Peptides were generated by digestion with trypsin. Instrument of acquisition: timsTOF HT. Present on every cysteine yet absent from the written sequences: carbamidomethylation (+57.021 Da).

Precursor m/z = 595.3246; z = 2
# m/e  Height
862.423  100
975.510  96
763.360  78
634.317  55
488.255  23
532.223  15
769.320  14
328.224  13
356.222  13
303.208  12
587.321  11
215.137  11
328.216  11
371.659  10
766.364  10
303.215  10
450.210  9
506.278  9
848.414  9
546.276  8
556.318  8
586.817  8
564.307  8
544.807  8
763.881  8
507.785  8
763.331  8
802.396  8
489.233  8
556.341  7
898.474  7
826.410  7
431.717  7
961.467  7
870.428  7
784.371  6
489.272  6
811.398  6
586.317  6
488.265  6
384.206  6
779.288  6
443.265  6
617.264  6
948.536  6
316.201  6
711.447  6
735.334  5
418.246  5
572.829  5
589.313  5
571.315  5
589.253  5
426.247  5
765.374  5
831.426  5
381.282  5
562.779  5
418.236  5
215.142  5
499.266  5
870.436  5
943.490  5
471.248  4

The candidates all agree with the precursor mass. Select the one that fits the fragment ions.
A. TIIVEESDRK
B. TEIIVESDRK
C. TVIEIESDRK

A

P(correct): 99%
What each peak is:
b(2) 215.137
y(2) 303.215
b(3) 328.224
y(3) 418.236
y(7) 2+ 431.717
int IVEE 471.248
y(8) 2+ 488.255
y(9) 2+ 544.807
b(5) 556.341
precursor-H2O 2+ 586.317
precursor-NH3 2+ 586.817
precursor-NH3 2+ isotope 587.321
y(5) 634.317
y(6) 763.360
y(7) 862.423
y(8) 975.510